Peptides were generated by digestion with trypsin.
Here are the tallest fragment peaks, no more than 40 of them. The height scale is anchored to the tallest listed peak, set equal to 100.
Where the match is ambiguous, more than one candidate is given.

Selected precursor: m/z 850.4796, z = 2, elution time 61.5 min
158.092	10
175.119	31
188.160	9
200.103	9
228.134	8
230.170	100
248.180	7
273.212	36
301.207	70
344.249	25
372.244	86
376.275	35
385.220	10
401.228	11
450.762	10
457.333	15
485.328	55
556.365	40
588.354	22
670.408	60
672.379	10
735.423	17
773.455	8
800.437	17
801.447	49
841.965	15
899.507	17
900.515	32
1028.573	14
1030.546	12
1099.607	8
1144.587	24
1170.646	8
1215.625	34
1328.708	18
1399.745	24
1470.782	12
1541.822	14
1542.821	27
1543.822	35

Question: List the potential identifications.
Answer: {"[+229.1629]-AALANMVQAAQNLR": 0.99}

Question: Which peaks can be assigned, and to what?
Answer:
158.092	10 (y1-NH3)
175.119	31 (y1)
188.160	9 (?)
200.103	9 (int QA)
228.134	8 (int VQ)
230.170	100 (whole tag)
248.180	7 (?)
273.212	36 (a1)
301.207	70 (b1)
344.249	25 (a2)
372.244	86 (b2)
376.275	35 (?)
385.220	10 (y3-NH3)
401.228	11 (?)
450.762	10 (?)
457.333	15 (a3)
485.328	55 (b3)
556.365	40 (b4)
588.354	22 (?)
670.408	60 (b5)
672.379	10 (y6)
735.423	17 (?)
773.455	8 (a6)
800.437	17 (y7)
801.447	49 (b6)
841.965	15 (precursor-NH3²⁺)
899.507	17 (y8)
900.515	32 (b7)
1028.573	14 (b8)
1030.546	12 (y9)
1099.607	8 (b9)
1144.587	24 (y10)
1170.646	8 (b10)
1215.625	34 (y11)
1328.708	18 (y12)
1399.745	24 (y13)
1470.782	12 (?)
1541.822	14 (?)
1542.821	27 (?)
1543.822	35 (?)

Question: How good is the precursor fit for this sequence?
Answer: Theoretical m/z = 850.4774, thus error = +2.6 ppm.

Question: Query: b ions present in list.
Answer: b1, b2, b3, b4, b5, b6, b7, b8, b9 and b10.